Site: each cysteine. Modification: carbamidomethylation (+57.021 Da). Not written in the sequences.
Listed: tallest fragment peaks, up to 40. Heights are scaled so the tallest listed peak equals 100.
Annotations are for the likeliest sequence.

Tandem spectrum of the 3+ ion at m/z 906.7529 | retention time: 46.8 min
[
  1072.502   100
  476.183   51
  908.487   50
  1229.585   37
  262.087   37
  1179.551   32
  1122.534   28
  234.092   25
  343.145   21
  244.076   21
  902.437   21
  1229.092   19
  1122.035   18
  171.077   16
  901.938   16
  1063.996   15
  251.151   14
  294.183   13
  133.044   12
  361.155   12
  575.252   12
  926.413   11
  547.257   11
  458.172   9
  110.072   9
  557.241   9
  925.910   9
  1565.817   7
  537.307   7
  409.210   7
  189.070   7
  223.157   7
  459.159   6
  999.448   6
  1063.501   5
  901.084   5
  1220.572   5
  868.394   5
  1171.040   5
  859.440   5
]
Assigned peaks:
- 1072.502: y18^2
- 476.183: b4
- 1229.585: y21^2+i
- 262.087: b2
- 1179.551: y20^2
- 1122.534: y19^2+i
- 234.092: a2
- 343.145: b3-H2O
- 244.076: b2-H2O
- 902.437: y15^2+i
- 1229.092: y21^2
- 1122.035: y19^2
- 901.938: y15^2
- 1063.996: y18-NH3^2
- 294.183: y2
- 133.044: a1
- 361.155: b3
- 575.252: b5
- 547.257: a5
- 458.172: b4-H2O
- 110.072: imm H
- 557.241: b5-H2O
- 537.307: y4
- 409.210: y3
- 1063.501: y18-H2O^2
- 1220.572: y21-NH3^2
- 1171.040: y20-NH3^2
- 859.440: y7
Plausible peptides:
1. CTVDVPEDLREACANENAHKDFK	probable
PTMs: only the fixed ones; Molecular formula: C112H176N34O41S2; Monoisotopic mass: 2717.2174 Da; Explained intensity: 80%; Measured neutral mass: 2717.237 Da

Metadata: The sample analysed here came from Homo sapiens. Triplex SILAC-labelled cells treated with DMSO or lenalidomide; lysates digested, either anti-K-ε-GG (diGly) peptide enrichment or whole proteome; basic reversed-phase fractionation; LC-MS/MS on Q Exactive. Conditions of this sample: extract: whole proteome; method: triplex SILAC (light/medium/heavy), basic reversed-phase fractionation, Q Exactive; silac mix: light DMSO, medium lenalidomide 1 uM, heavy lenalidomide 10 uM; fraction: 15. enzyme=trypsin. Peptide fragmentation: HCD.